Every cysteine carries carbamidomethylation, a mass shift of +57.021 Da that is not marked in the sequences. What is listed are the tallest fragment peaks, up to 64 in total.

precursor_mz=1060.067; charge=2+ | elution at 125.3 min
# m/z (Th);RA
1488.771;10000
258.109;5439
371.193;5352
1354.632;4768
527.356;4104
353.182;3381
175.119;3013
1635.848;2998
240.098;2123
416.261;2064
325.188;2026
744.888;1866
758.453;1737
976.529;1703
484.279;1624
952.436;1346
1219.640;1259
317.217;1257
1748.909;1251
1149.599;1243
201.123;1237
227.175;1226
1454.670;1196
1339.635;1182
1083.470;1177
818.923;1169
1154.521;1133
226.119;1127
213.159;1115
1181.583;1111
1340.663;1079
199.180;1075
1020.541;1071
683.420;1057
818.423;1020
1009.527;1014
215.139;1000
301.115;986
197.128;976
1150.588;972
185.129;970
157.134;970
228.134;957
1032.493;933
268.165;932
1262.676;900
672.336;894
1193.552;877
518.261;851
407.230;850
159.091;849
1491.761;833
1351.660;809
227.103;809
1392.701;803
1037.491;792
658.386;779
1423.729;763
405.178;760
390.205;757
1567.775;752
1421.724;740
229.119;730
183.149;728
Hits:
* EQIIFPEIEFDKVDQIR [near certain, 99%]
Elemental formula: C97H151N23O30 | Cleavages seen: 10 of 16 | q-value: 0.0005 | Stretches of unproven order: E1-Q2, P6-E7, F10-D11, K12-D14, Q15-I16
Ions assigned: 175.12 [y1] | 416.26 [y3] | 758.45 [y6] | 1020.54 [y8] | 1149.60 [y9] | 1262.68 [y10] | 1488.77 [y12] | 744.89 [y12^2] | 1635.85 [y13] | 818.42 [y13^2] | 1748.91 [y14] | 258.11 [b2] | 371.19 [b3] | 484.28 [b4] | 240.10 [b2-H2O] | 353.18 [b3-H2O] | 199.18 [int(II-CO)] | 227.10 [int(PE)] | 227.18 [int(II)] | 390.21 [int(IEF)] | 818.92 [y13^2+i]

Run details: Digestion protease: trypsin. Instrument of acquisition: Q Exactive.